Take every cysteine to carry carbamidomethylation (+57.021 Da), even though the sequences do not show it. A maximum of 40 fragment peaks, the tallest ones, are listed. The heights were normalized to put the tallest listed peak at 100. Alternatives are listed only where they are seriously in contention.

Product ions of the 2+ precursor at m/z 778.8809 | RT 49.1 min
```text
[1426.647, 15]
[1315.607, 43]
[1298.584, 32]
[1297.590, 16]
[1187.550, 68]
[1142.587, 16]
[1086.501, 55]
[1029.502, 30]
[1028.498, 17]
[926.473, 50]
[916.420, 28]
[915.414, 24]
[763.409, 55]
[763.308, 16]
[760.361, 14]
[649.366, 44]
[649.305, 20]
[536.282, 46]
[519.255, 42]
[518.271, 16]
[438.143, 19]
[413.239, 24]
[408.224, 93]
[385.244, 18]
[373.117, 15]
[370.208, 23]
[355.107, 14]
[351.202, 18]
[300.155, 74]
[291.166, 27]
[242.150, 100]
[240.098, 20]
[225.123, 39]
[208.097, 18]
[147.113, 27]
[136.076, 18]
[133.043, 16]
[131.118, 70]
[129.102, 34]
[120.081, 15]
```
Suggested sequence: LQQTCYNLQGGFK (near certain, 99%)
Theoretical neutral mass: 1555.7453 Da | From protein: Fibulin-5 (FBLN5, Q9UBX5) | Protein's organism: Homo sapiens
Explained peaks:
120.081 Imm-F
129.102 y1-H2O
133.043 Imm-C(cam)
136.076 Imm-Y
147.113 y1
225.123 b2-NH3
242.150 b2
351.202 y3
370.208 b3
408.224 y4
438.143 int. CYN
519.255 y5-NH3
536.282 y5
649.305 y11-H2O 2+
649.366 y6
763.409 y7
926.473 y8
1086.501 y9
1187.550 y10
1297.590 y11-H2O
1298.584 y11-NH3
1315.607 y11
1426.647 y12-NH3

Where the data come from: Source species: Homo sapiens. Recorded for this sample: clinical group: histologically normal; time: adult; material: testis; extract: basic reversed-phase peptide fractionation; method: basic reversed-phase fractionation, LTQ Orbitrap Elite; fraction: 12. Ions fragmented via HCD.